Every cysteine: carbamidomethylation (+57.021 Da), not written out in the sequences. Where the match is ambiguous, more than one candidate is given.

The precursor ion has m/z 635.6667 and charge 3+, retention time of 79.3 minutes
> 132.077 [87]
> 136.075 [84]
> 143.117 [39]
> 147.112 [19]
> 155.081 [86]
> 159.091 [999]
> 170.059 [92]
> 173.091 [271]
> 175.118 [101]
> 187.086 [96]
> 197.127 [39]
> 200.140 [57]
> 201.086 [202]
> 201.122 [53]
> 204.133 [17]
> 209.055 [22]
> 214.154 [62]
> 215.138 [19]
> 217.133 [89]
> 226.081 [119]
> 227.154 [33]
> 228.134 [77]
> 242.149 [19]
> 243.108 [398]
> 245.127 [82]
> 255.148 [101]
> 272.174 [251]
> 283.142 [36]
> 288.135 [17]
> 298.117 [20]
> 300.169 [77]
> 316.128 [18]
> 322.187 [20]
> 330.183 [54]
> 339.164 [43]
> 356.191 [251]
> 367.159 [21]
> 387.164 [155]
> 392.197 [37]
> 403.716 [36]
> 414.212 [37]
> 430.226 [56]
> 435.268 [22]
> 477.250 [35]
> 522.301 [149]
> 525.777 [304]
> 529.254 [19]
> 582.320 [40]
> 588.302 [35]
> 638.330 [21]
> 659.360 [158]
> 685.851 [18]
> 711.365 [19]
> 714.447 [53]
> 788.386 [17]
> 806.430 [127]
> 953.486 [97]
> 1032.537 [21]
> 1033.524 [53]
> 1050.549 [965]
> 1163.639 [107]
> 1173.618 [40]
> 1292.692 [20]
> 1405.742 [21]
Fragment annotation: {"175.118": "y1", "322.187": "y2", "435.268": "y3", "522.301": "y4", "659.360": "y5", "330.183": "y5^2", "806.430": "y6", "403.716": "y6^2", "953.486": "y7", "477.250": "y7^2", "1050.549": "y8", "525.777": "y8^2", "1163.639": "y9", "582.320": "y9^2", "1405.742": "y11", "201.086": "b2", "387.164": "b3", "1032.537": "y8-H2O", "1033.524": "y8-NH3", "173.091": "a2", "200.140": "internal IN-CO", "201.122": "internal SI", "214.154": "internal QL-CO", "217.133": "internal PF-CO", "228.134": "internal IN", "242.149": "internal QL", "243.108": "internal NQ", "245.127": "internal PF", "272.174": "internal WI-CO", "288.135": "internal EW-CO", "298.117": "internal EW-H2O", "300.169": "internal WI", "316.128": "internal EW", "356.191": "internal INQ", "392.197": "internal PFF", "414.212": "internal WIN", "529.254": "internal PFFH", "159.091": "Imm-W"}
What it could be: {"AEWINQLPFFHSIFR": "99%"}
Mods: none
Elemental formula: C93H129N23O21
Calculated mass: 1903.9733 Da
Precursor mass error: +2.6 ppm
Explained intensity: 82%
Bonds covered: 12 of 14
Source protein: Saccharopine dehydrogenase NADP binding domain-containing protein (PHATRDRAFT_41409, B7GE54)
Protein positions: 1283-1297
Protein's organism: Phaeodactylum tricornutum
Residues whose order the peaks leave open: A1-E2, N5-Q6

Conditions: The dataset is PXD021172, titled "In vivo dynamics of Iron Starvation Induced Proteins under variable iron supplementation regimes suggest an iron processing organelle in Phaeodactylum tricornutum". Sampled organism(s): Phaeodactylum tricornutum. Cells grown in Mf medium, then 3 days iron-deficient ± 1 µM Ga(III)-DFCH; sonication with digitonin, acetone precipitation, trypsin digestion, ZipTip desalting; nanoLC C18 50 cm, 2 h gradient, Q Exactive Plus, HCD Top20 DDA. Recorded for this sample: material: cells. The proteins were cleaved with trypsin. Spectra from Q Exactive Plus.